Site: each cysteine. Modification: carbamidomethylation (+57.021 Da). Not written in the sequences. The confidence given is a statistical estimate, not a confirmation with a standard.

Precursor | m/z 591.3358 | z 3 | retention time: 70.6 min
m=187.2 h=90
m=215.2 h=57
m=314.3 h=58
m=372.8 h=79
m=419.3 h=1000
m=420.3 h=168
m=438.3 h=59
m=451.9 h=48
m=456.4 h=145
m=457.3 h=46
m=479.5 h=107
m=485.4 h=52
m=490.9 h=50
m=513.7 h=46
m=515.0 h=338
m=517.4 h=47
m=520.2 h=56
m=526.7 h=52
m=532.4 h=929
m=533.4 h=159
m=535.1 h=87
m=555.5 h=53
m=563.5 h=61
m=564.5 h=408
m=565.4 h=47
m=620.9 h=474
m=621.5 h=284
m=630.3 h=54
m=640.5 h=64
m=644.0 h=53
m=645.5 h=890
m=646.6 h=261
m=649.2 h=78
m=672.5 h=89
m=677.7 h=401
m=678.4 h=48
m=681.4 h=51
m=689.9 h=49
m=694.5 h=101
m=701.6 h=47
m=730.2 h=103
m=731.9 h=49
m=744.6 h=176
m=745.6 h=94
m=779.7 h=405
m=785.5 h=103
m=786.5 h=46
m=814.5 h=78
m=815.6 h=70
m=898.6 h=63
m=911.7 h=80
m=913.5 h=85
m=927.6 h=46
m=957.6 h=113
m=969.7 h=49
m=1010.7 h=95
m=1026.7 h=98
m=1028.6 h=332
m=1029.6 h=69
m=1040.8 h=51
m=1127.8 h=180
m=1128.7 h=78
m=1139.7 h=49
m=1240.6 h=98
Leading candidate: TIVAAGSVEEAVILPFR
Confidence: very strong, 99%
Elemental formula: C81H134N20O24; Precursor mass error: -1.4 ppm; Bond coverage: 9 of 16; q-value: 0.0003; Residues the ladder does not order: T1-I2, G6-E10, P15-R17
Peak assignments: y3 at 419.3, y4 at 532.4, y5 at 645.5, b13++ at 620.9, b12++ at 564.5, y15++ at 779.7, b14++ at 677.7, b11++ at 515.0, b11 at 1028.6, y5 iso1 at 646.6, b12 at 1127.8, y6 at 744.6, y3 iso1 at 420.3, y4 iso1 at 533.4, b5 at 456.4, b10 at 957.6, b10++ at 479.5, y14++ at 730.2, y13++ at 694.5, b13 at 1240.6, b11-H2O at 1010.7, y6 iso1 at 745.6, a2 at 187.2, y6++ at 372.8, b12 iso1 at 1128.7, b11 iso1 at 1029.6, b5-H2O at 438.3, b3 at 314.3, b2 at 215.2, b12-H2O++ at 555.5, a6 at 485.4, y8-NH3 at 927.6, b5 iso1 at 457.3

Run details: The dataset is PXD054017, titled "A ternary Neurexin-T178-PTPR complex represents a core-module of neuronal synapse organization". The study's record names Mus musculus and Rattus norvegicus. Enzymatic digestion was performed using trypsin. Dissociation method: CID. The fragment scans are low resolution (about ±0.5 m/z).